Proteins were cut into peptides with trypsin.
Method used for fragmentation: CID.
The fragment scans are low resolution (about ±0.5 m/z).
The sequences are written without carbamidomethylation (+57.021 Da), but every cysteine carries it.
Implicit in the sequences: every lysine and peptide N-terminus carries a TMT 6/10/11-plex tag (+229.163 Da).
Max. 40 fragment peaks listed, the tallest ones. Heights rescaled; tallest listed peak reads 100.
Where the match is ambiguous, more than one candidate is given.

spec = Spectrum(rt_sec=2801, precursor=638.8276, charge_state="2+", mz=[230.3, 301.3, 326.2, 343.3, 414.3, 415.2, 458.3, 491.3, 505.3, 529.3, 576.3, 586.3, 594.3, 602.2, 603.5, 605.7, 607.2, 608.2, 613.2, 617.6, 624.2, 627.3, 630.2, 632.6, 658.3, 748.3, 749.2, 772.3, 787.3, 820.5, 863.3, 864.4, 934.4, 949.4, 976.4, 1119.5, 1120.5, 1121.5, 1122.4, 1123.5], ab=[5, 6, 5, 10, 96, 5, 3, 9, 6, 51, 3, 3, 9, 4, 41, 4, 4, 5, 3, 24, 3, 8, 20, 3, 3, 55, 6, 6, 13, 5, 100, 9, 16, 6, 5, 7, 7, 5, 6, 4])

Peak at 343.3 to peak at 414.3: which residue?
Subtraction gives 71.0, which matches the residue mass of alanine (A) (71.0).

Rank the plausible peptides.
AGFAGDDAPRA 0.99

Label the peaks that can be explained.
b1 (301.3), y3-NH3 (326.2), y3 (343.3), y4 (414.3), y4 M+1 (415.2), b3 (505.3), y5 (529.3), b4 (576.3), b10²⁺ (594.3), y6-NH3 (627.3), precursor-H2O²⁺ (630.2), b6 (748.3), b6 M+1 (749.2), y8 (772.3), b7 (863.3), b7 M+1 (864.4), b8 (934.4), y10 (976.4)

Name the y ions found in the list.
y3, y4, y5, y8 and y10.